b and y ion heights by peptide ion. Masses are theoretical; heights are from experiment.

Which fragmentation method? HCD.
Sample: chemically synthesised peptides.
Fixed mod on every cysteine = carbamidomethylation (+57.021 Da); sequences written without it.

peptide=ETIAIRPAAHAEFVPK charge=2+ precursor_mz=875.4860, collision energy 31
147.113 10 y1
231.098 3 b2
244.166 76 y2
343.234 6 y3
344.182 2 b3
415.219 4 b4
490.302 3 y4
530.799 27 b10^2
566.317 27 b11^2
619.345 1 y5
630.838 100 b12^2
684.404 6 b6
690.382 28 y6
704.373 61 b13^2
753.907 14 b14^2
802.433 1 b15^2
852.494 2 b8
923.531 17 b9
1060.590 7 b10
1066.568 2 y10
1131.627 3 b11
1260.670 8 b12
1406.790 1 y13
1407.738 8 b13
1506.806 24 b14

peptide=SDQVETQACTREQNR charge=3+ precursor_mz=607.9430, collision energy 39
175.119 18 y1
203.066 31 b2
289.162 4 y2
331.125 30 b3
351.686 1 y5^2
402.210 6 y6^2
417.220 10 y3
430.193 5 b4
482.225 7 y7^2
517.743 21 y8^2
546.263 8 y4
581.773 18 y9^2
632.297 66 y10^2
696.818 100 y11^2
746.352 57 y12^2
810.381 10 y13^2
867.895 1 y14^2
963.443 1 y7
1034.480 1 y8

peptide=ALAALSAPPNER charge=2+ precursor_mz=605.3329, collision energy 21
175.119 1 y1
185.128 5 b2
256.166 11 b3
304.162 1 y2
327.203 23 b4
385.693 1 y7^2
440.287 23 b5
442.235 1 y8^2
477.754 2 y9^2
513.272 5 y10^2
515.257 2 y4
527.319 11 b6
569.814 1 y11^2
598.356 22 b7
612.310 100 y5
683.347 22 y6
695.409 1 b8
770.379 47 y7
883.463 14 y8
906.504 1 b10
954.500 5 y9
1025.537 3 y10
1035.547 1 b11

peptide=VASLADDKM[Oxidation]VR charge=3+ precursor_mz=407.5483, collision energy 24
171.113 28 b2
175.119 7 y1
332.676 9 y5^2
425.708 22 y7^2
482.250 17 y8^2
525.766 100 y9^2
561.285 91 y10^2
779.372 7 y6
850.409 14 y7

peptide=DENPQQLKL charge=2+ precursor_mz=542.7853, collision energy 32
132.102 9 y1
245.077 65 b2
260.197 34 y2
359.120 12 b3
363.729 29 y6^2
373.281 7 y3
420.751 2 y7^2
501.340 14 y4
712.290 3 b6
726.451 100 y6
825.374 5 b7
840.494 38 y7

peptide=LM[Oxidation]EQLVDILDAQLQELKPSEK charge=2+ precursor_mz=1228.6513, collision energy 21
460.240 100 y4
518.228 7 b4
588.335 30 y5
631.312 15 b5
701.419 12 y6
730.380 27 b6
830.462 29 y7
845.407 32 b7
958.491 38 b8
958.520 38 y8
1034.070 19 y18^2
1071.575 39 b9
1071.604 39 y9
1098.592 17 y19^2
1155.599 13 b20^2
1186.602 50 b10
1199.663 11 y10
1270.700 71 y11
1385.698 31 b12
1385.727 31 y12
1498.782 30 b13
1498.811 30 y13
1611.895 20 y14
1726.922 27 y15
1825.991 8 y16
1868.967 12 b16
1997.062 28 b17

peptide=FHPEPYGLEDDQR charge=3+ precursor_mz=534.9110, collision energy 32
175.119 22 y1
285.135 34 b2
303.178 100 y2
304.645 3 b5^2
382.187 3 b3
388.183 2 y6^2
414.687 7 b7^2
418.204 24 y3
471.229 3 b8^2
511.230 23 b4
533.231 55 y4
608.283 9 b5
662.274 98 y5
771.346 5 b6
775.358 11 y6
828.367 61 b7
832.380 35 y7
941.452 15 b8